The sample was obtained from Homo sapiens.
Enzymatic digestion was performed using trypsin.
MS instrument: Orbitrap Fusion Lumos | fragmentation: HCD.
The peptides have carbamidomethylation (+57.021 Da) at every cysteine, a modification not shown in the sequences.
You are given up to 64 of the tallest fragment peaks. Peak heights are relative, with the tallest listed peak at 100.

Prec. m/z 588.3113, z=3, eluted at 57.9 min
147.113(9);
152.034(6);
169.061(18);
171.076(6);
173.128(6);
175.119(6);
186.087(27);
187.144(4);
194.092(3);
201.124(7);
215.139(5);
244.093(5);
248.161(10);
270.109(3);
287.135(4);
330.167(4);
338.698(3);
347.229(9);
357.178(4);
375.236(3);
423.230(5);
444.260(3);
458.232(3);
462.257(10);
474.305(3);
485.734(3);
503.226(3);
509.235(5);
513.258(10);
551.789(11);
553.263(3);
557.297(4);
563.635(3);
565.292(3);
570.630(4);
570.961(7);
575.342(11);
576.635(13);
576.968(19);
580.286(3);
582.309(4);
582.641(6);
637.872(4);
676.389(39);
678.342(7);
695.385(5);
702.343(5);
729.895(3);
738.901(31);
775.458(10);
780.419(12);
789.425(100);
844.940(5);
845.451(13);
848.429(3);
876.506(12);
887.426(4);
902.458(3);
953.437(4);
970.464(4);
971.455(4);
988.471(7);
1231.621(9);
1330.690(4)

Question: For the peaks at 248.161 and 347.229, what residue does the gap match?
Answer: Between the peaks lies a gap of 99.068, matching valine (V), for which the residue mass is 99.068.

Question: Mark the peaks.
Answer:
mz,ion
147.113,y(1) +K
248.161,y(2) +T
347.229,y(3) +V
462.257,y(4) +D
575.342,y(5) +L
676.389,y(6) +T
338.698,y(6)++
775.458,y(7) +V
876.506,y(8) +T
637.872,y(11)++ +RLE
695.385,y(12)++ +D
738.901,y(13)++ +S
789.425,y(14)++ +T
186.087,b(2) +GQ
287.135,b(3) +T
887.426,b(8)
988.471,b(9) +T
729.895,y(13)-H2O++
780.419,y(14)-H2O++
844.940,y(15)-NH3++
169.061,b(2)-NH3
270.109,b(3)-NH3
970.464,b(9)-H2O
485.734,b(9)-H2O++
582.309,precursor-H2O+++
582.641,precursor-NH3+++
173.128,int(TV-CO)
187.144,int(TL-CO)
201.124,int(TV)
215.139,int(TL)
330.167,int(ETV)

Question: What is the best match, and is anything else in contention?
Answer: GQTSDRLETVTLDVTK (secure, 99%)

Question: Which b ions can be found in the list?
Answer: b2, b3, b8 and b9.